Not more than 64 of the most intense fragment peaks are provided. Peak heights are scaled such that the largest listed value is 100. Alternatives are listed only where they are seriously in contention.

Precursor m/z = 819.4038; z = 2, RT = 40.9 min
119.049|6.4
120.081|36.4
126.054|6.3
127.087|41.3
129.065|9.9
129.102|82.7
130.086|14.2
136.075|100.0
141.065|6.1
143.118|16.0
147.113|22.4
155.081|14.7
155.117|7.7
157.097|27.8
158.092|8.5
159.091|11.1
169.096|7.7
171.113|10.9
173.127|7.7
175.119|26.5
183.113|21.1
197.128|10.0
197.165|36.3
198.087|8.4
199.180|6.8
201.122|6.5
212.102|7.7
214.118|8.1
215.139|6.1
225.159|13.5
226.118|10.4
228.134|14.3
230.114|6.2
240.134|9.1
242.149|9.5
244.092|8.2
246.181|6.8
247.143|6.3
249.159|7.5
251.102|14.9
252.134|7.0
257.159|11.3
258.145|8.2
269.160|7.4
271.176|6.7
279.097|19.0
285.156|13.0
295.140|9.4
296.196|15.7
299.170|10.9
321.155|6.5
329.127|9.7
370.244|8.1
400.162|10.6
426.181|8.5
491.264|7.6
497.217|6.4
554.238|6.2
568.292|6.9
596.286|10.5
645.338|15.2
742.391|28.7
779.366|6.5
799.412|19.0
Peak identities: 129.102 -> a2 | 130.086 -> y1-NH3 | 136.075 -> Y immonium | 147.113 -> y1 | 157.097 -> b2 | 228.134 -> b3 | 242.149 -> int(AGL) | 246.181 -> y2 | 252.134 -> int(GPP) | 257.159 -> a4 | 285.156 -> b4 | 329.127 -> int(PGC(pam)) | 400.162 -> int(PGC(pam)A) | 426.181 -> int(PPGC(pam)) | 491.264 -> y4 | 497.217 -> int(PPGC(pam)A) | 596.286 -> int(PPGC(pam)AV) | 645.338 -> y6 | 742.391 -> y7 | 799.412 -> y8
Sequence: GVAGLYDYGPPGC(pam)AVK (70%)

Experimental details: Enzymatic digestion was performed using trypsin. How were the ions fragmented? By HCD.